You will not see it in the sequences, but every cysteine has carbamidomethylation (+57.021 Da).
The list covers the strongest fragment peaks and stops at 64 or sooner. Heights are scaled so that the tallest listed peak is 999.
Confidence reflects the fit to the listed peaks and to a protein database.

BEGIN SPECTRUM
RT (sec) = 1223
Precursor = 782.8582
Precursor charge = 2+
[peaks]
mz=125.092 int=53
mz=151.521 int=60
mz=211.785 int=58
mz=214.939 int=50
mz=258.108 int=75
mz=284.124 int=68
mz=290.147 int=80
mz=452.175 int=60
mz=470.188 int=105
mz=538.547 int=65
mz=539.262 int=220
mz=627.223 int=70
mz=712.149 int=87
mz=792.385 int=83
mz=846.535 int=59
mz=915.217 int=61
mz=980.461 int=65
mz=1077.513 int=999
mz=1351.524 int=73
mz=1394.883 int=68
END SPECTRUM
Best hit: GEATEPSTGTTSGVDR
P(correct): 90%
Modifications: none; Precursor error: +0.4 ppm; Share of listed intensity explained: 66%; Protein: NOT2 / NOT3 / NOT5 family protein (TGGT1_257150, S7UZ75); Species: Toxoplasma gondii
Annotation: b3 (258.11), y2 (290.15), b5-H2O (470.19), y11++ (539.26), y8 (792.39), y10 (980.46), y11 (1077.51)

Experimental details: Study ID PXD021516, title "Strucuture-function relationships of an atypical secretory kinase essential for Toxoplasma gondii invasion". Sample source (organism): Toxoplasma gondii GT1. RON4 immunoprecipitate run into SDS-PAGE gel, in-gel trypsin digestion, nanoLC (Easy nLC 1000, C18) on Q Exactive Plus Orbitrap. Proteolytic enzyme: trypsin. MS instrument: Q Exactive Plus.